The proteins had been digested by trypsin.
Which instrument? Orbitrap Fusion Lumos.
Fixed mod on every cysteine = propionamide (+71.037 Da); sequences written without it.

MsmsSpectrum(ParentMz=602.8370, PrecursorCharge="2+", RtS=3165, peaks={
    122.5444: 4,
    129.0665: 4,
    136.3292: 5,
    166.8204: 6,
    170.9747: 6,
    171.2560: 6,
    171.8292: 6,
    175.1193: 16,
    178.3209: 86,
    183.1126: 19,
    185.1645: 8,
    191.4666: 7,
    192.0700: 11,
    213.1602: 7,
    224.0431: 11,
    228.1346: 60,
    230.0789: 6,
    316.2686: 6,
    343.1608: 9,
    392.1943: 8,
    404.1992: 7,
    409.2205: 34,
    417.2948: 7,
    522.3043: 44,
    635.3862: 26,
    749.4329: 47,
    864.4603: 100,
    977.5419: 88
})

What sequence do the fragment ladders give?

The neutral mass calculated from the precursor m/z 602.8370 and charge 2+ is 1203.659 Da.

Beginning at water plus a proton (19.018), read the y ions from the C-terminus:
y1 175.1193: +156.1015 = R
y3 409.2205: +234.1012 = possibly A + Y, or F + S, or H + P
y4 522.3043: +113.0838 = L/I
y5 635.3862: +113.0819 = L/I
y6 749.4329: +114.0467 = N
y7 864.4603: +115.0274 = D
y8 977.5419: +113.0816 = L/I
Step from the final y ion to the whole peptide (MH+): 227.12 = possibly A + R, or L/I + N, or Q + V

The b series goes from the N-terminus, and its starting value is a proton (1.007):
b? 129.0665: +128.0592 = possibly Q, or A + G
b? 228.1346: +99.0681 = V

From these steps alone: [gap 128.0592]VLDNLL[gap 234.1012]R. L = Leu or Ile.

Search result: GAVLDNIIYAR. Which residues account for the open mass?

128.0592 = GA (calculated 128.059)
234.1012 = YA (calculated 234.100)
Peptide mass: 1203.661 Da (calculated).

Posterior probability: 99%
Annotated peaks: b2 (129.0665), y1 (175.1193), int VL-CO (185.1645), int VL (213.1602), b3 (228.1346), int DN (230.0789), int LDN (343.1608), y3-NH3 (392.1943), y3 (409.2205), y4 (522.3043), y5 (635.3862), y6 (749.4329), y7 (864.4603), y8 (977.5419)